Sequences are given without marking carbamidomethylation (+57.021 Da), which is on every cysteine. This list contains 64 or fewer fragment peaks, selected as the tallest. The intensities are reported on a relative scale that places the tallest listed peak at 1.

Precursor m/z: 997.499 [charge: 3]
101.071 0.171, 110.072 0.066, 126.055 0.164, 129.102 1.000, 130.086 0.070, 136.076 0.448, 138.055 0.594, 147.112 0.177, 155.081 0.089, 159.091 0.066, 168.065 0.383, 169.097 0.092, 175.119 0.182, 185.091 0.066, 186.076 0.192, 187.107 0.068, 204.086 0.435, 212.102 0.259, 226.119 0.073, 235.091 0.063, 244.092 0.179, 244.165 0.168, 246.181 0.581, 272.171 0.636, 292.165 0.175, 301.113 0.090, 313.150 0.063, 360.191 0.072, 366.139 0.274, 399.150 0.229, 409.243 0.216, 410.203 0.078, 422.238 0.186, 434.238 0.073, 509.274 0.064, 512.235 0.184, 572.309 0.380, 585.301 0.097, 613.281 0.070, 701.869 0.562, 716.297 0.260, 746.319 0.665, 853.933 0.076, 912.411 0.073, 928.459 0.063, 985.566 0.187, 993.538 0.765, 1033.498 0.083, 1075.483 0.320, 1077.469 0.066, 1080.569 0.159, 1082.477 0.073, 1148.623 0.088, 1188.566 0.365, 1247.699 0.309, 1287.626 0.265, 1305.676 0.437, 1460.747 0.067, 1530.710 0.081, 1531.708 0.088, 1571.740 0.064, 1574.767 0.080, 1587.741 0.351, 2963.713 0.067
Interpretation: VSGDYGHPVYIVQDGPPQSPPNIYYKV via the M+1 peak
Match probability: 90%
Chemical formula: C139H201N33O41
Theoretical neutral mass: 2988.4658 Da
Bond coverage: 15 of 26
Species: Homo sapiens
Stretches of unproven order: V1-S2, G3-H7, P8-V9, P17-Q18, P20-I23, K26-V27
Fragment annotation:
101.071 0.171 immonium Q, 110.072 0.066 immonium H, 126.055 0.164 unknown, 129.102 1.000 unknown, 130.086 0.070 unknown, 136.076 0.448 immonium Y, 138.055 0.594 unknown, 147.112 0.177 unknown, 155.081 0.089 internal GP, 159.091 0.066 unknown, 168.065 0.383 unknown, 169.097 0.092 b2-H2O, 175.119 0.182 unknown, 185.091 0.066 internal SP, 186.076 0.192 unknown, 187.107 0.068 b2, 204.086 0.435 unknown, 212.102 0.259 internal PN, 226.119 0.073 b3-H2O, 235.091 0.063 unknown, 244.092 0.179 internal QD, 244.165 0.168 unknown, 246.181 0.581 y2, 272.171 0.636 unknown, 292.165 0.175 internal YK, 301.113 0.090 internal QDG, 313.150 0.063 internal PQS, 360.191 0.072 internal PVY, 366.139 0.274 unknown, 399.150 0.229 unknown, 409.243 0.216 y3, 410.203 0.078 internal PPQS, 422.238 0.186 internal PPNI, 434.238 0.073 unknown, 509.274 0.064 unknown, 512.235 0.184 unknown, 572.309 0.380 y4, 585.301 0.097 internal PPNIY, 613.281 0.070 unknown, 701.869 0.562 y12^2, 716.297 0.260 b7, 746.319 0.665 unknown, 853.933 0.076 unknown, 912.411 0.073 b9, 928.459 0.063 unknown, 985.566 0.187 unknown, 993.538 0.765 y8, 1033.498 0.083 unknown, 1075.483 0.320 b10, 1077.469 0.066 unknown, 1080.569 0.159 y9, 1082.477 0.073 unknown, 1148.623 0.088 unknown, 1188.566 0.365 b11, 1247.699 0.309 unknown, 1287.626 0.265 b12, 1305.676 0.437 y11, 1460.747 0.067 unknown, 1530.710 0.081 b14, 1531.708 0.088 b14 isotope, 1571.740 0.064 unknown, 1574.767 0.080 y14, 1587.741 0.351 b15, 2963.713 0.067 unknown

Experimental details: In terms of species, the sample is from Homo sapiens. Experimental condition: method: strong cation exchange fractionation; extract: strong cation exchange peptide fraction; fraction: SCX fraction 4. Peptides were fragmented with HCD.